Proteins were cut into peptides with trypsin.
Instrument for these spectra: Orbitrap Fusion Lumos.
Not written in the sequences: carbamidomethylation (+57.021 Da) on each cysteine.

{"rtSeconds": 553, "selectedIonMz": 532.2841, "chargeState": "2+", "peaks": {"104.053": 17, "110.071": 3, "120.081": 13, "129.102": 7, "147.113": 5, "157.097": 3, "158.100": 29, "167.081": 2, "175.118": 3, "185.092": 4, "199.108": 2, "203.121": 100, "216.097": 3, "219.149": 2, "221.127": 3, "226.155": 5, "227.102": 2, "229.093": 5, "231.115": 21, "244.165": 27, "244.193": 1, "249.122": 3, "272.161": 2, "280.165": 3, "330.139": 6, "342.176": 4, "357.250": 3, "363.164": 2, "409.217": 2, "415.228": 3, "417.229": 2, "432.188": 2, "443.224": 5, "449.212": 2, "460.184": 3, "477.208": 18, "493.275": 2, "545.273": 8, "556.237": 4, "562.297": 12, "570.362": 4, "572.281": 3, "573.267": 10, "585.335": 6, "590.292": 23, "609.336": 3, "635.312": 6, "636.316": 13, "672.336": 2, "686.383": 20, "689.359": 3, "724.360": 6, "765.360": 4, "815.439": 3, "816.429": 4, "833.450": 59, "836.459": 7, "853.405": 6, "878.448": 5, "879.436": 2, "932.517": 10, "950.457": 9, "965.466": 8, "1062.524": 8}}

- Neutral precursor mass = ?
  It is 1062.554 Da, since (m/z − 1.00728) × 2 gives that value.

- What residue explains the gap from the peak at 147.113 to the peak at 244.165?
  Here the gap is 97.052, a match for proline (P) with its residue mass of 97.053.

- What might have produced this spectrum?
  MVFTNNIPK [very high, 99%]

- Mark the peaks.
  a2	203.121
y7	833.450
y2	244.165
b2	231.115
y6	686.383
int FTNN	477.208
imm M	104.053
imm F	120.081
y8	932.517
y1-H2O	129.102
y5	585.335
int TNN	330.139
y2-H2O	226.155
int NN	229.093
y1	147.113
int TNNI	443.224
y7-NH3	816.429
int NNI	342.176
int TN	216.097
y7-H2O	815.439
y3	357.250
int FT	249.122
int FT-CO	221.127
y7 2+	417.229
int FTN	363.164

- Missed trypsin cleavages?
  No.